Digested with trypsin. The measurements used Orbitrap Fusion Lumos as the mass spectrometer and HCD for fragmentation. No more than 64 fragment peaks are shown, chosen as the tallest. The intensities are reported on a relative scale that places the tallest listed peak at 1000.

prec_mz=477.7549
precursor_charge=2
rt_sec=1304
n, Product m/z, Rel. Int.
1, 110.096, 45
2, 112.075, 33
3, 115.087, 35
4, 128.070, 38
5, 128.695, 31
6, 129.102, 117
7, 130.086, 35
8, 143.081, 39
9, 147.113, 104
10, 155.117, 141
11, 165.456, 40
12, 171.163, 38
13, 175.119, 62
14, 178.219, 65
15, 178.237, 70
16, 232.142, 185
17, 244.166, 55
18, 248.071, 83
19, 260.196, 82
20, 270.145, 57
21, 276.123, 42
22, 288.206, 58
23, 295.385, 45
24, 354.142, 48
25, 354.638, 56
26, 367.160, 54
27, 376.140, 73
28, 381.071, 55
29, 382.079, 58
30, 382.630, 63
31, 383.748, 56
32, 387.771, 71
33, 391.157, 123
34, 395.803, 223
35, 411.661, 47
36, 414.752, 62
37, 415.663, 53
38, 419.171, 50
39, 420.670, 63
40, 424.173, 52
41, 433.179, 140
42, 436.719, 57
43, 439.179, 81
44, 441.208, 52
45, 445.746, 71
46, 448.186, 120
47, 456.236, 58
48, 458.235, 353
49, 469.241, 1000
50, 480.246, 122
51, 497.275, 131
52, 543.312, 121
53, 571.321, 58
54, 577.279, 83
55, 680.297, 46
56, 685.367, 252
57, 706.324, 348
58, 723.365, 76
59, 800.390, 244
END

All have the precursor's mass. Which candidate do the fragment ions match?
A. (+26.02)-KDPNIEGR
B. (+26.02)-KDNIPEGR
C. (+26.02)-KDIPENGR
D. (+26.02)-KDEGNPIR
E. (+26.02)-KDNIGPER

Answer: B

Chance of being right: 0.90
Annotation: {"y1": 175.119, "y2": 232.142, "y4": 458.235, "y5": 571.321, "y6": 685.367, "y7": 800.390, "b1": 155.117, "b2": 270.145, "b4": 497.275, "b6": 723.365, "y4-NH3": 441.208, "b3-NH3": 367.160, "b4-NH3": 480.246, "p-NH3(2+)": 469.241}